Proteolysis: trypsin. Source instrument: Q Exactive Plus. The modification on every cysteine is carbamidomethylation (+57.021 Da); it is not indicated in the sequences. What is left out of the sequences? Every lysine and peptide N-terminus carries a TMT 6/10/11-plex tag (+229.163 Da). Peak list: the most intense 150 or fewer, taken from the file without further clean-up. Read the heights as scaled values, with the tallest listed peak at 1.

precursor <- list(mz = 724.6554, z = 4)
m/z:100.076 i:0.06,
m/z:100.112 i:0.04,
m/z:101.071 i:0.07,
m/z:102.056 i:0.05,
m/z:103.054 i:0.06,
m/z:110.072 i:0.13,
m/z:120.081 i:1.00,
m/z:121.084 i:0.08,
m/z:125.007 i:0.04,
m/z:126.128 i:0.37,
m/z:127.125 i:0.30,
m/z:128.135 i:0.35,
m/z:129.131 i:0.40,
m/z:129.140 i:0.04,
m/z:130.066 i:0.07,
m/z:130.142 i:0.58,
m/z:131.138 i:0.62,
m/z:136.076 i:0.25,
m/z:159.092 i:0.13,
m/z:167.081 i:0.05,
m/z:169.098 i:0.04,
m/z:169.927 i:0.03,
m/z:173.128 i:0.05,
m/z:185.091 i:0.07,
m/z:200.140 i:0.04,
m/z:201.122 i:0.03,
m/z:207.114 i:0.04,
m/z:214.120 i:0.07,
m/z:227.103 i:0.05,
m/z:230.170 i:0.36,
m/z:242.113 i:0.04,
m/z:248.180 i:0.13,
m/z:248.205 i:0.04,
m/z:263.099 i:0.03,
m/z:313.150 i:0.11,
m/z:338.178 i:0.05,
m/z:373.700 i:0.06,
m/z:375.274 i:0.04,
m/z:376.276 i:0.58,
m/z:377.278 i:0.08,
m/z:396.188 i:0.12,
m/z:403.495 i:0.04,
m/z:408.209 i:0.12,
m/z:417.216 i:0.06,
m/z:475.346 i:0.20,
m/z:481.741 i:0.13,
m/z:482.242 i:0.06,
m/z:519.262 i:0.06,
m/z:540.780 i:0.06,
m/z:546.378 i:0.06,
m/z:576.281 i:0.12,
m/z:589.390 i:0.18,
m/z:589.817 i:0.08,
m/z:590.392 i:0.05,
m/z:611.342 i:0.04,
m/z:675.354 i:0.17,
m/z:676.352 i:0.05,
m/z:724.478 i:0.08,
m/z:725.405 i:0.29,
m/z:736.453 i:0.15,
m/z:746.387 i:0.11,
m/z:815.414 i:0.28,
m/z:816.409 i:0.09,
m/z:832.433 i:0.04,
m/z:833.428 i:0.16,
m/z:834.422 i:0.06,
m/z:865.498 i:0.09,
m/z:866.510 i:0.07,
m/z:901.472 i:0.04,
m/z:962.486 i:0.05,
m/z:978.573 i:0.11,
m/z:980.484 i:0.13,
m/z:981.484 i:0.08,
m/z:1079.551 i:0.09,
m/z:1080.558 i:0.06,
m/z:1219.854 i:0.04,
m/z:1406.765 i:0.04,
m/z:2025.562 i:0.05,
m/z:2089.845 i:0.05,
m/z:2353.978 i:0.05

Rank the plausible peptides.
SSDGVASFVVNLPSGATVLEFNVK
Estimated probability: 99%

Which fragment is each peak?
  376.276 y1
  475.346 y2
  589.390 y3
  736.453 y4
  865.498 y5
  978.573 y6
  519.262 b3
  576.281 b4
  675.354 b5
  746.387 b6
  833.428 b7
  980.484 b8
  1079.551 b9
  815.414 b7-H2O
  962.486 b8-H2O
  167.081 int. PS-H2O
  173.128 int. TV-CO
  185.091 int. PS
  201.122 int. TV
  214.120 int. VN
  242.113 int. PSG
  313.150 int. PSGA
  102.056 imm. E
  120.081 imm. F
  230.170 whole tag
  126.128 reporter ion
  127.125 reporter ion
  128.135 reporter ion
  129.131 reporter ion
  129.140 reporter ion
  130.142 reporter ion
  131.138 reporter ion
  121.084 imm. F+i
  377.278 y1+i
  590.392 y3+i
  676.352 b5+i
  981.484 b8+i
  1080.558 b9+i

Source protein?
Complement C5 (C5, A0A8I3NVC1), residues 413 to 436; number of other genes with the same peptide: 1.

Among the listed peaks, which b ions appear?
b3, b4, b5, b6, b7, b8 and b9.